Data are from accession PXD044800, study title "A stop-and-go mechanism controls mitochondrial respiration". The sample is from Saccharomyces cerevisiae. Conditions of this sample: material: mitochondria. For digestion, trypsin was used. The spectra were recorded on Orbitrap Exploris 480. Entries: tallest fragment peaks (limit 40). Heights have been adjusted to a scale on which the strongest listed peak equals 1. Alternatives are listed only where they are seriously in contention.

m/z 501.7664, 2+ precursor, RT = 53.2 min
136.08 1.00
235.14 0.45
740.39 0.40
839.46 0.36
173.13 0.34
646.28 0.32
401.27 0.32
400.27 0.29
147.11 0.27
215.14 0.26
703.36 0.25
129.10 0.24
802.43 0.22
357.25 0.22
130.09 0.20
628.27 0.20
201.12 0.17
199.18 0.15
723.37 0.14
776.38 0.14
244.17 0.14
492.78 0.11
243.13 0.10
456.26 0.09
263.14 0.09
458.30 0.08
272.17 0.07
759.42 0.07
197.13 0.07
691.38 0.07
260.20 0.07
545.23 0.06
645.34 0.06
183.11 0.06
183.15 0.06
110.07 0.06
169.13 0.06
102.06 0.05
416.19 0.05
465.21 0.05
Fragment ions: y1 +K at 147.11 | y2 +L at 260.20 | y3 +P at 357.25 | y4 +T at 458.30 | y6 +H(ox)E at 740.39 | y7 +V at 839.46 | b2 +YV at 263.14 | b3 +H(ox) at 416.19 | b4 +E at 545.23 | b5 +T at 646.28 | y1-H2O at 129.10 | y1-NH3 at 130.09 | y6-NH3 at 723.37 | b5-H2O at 628.27 | a2 at 235.14 | imm E at 102.06 | imm H at 110.07 | imm Y at 136.08
Putative IDs:
#1 YVH(ox)ETPLK (confidence 0.90)
PTMs: oxidation on H3; Elemental formula: C46H71N11O14; Theoretical neutral mass: 1001.5182 Da; Explained intensity: 57%; Bond coverage: 7 of 7; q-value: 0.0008; Taxon: Saccharomyces cerevisiae; Neutral mass: 1001.518 Da; Order not shown by the fragments: none